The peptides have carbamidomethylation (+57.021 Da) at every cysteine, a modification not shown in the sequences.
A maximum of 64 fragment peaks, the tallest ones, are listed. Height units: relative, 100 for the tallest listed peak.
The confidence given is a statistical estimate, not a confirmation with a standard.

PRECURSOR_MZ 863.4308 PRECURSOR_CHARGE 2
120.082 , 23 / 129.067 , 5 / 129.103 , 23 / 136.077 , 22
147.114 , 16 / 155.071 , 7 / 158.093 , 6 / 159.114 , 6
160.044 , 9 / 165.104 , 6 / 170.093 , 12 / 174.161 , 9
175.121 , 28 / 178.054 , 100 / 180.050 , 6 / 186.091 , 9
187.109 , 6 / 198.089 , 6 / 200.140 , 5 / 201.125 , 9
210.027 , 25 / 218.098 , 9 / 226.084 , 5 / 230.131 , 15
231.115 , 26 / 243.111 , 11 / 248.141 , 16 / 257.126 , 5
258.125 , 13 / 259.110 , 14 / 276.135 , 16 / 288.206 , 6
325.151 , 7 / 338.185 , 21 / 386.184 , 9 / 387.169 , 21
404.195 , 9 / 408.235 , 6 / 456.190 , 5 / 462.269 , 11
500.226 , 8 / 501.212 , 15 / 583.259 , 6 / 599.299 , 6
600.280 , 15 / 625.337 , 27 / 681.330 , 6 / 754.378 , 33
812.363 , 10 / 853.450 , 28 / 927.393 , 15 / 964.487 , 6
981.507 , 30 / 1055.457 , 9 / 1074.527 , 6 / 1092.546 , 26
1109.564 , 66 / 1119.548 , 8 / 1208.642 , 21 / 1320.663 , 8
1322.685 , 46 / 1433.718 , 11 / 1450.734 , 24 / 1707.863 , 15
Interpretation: QFQNVQQVEYSSIR
P(correct): 99%
Modifications: none; Precursor mass error: -0.7 ppm; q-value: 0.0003; Protein match: E3 ubiquitin-protein ligase RNF213 (RNF213, Q63HN8); Location: 4797-4810; Organism: Homo sapiens
Peak labels: y(9) (1109.564) | y(11) (1322.685) | y(6) (754.378) | y(8) (981.507) | y(1) (175.121) | y(7) (853.450) | y(5) (625.337) | y(9)-NH3 (1092.546) | y(12) (1450.734) | imm(F) (120.082) | imm(Y) (136.077) | b(3)-NH3 (387.169) | y(10) (1208.642) | b(2) (276.135) | a(2) (248.141) | b(4)-NH3 (501.212) | b(5)-NH3 (600.280) | b(2)-NH3 (259.110) | b(2)-H2O (258.125) | y(4) (462.269) | int QN (243.111) | y(12)-NH3 (1433.718) | b(3)-H2O (386.184) | b(3) (404.195) | int SI (201.125) | b(4)-H2O (500.226) | b(5)-H2O (599.299) | y(1)-NH3 (158.093) | y(8)-NH3 (964.487) | y(2) (288.206) | int QQ (257.126)

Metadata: Taxon: Homo sapiens. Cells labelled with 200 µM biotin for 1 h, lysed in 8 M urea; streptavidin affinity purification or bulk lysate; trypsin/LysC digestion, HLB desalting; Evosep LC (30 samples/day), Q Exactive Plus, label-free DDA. Peptides were generated by digestion with trypsin. These are deconvoluted peaks, so an ion of higher charge, the precursor included, can appear at its 1+ m/z.